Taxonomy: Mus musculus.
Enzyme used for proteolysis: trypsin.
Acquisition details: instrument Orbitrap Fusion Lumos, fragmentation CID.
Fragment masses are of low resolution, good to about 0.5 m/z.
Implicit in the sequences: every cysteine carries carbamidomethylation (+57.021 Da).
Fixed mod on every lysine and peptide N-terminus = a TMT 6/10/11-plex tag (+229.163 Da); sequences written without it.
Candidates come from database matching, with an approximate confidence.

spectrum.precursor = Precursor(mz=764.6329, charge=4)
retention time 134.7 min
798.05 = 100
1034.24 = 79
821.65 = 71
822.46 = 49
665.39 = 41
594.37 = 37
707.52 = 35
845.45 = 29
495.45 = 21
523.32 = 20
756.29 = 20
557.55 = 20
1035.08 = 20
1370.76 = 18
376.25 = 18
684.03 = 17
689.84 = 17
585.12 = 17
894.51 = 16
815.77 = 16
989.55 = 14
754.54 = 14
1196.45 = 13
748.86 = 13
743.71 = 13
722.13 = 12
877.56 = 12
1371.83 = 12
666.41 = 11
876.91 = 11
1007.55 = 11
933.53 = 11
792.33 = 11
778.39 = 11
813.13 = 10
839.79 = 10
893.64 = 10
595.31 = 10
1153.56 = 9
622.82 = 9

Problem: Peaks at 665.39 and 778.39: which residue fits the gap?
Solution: The separation is 113.00, consistent with leucine or isoleucine (L/I) at residue mass 113.08.

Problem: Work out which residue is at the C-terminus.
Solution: Lysine, K.

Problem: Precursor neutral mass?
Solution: The calculation (m/z − 1.00728) × 4 returns 3054.502 Da.

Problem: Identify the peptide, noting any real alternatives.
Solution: {"DLENHHNDCFIQLSNPNIAAM(+15.99)K": "confident"}

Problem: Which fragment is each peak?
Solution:
b(18) 3+ 798.05
b(15) 2+ 1034.24
b(19) 3+ 821.65
y(4) 665.39
y(3) 594.37
y(11)-H2O 2+ 707.52
y(7) 2+ 495.45
y(2) 523.32
b(10) 2+ 756.29
y(1) 376.25
b(15) 3+ 689.84
b(12) 3+ 585.12
y(7) 989.55
b(18) 2+ 1196.45
b(16) 3+ 722.13
y(4) M+1 666.41
b(12) 2+ 876.91
b(13) 2+ 933.53
y(5) 778.39
b(11) 2+ 813.13
y(3) M+1 595.31
b(13) 3+ 622.82

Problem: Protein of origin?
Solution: Uridine phosphorylase 1 (Upp1, P52624), residues 10 to 31.

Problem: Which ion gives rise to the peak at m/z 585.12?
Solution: m/z 585.12 is b(12) 3+: the first 12 residues (DLENHHNDCFIQ), charge 3+.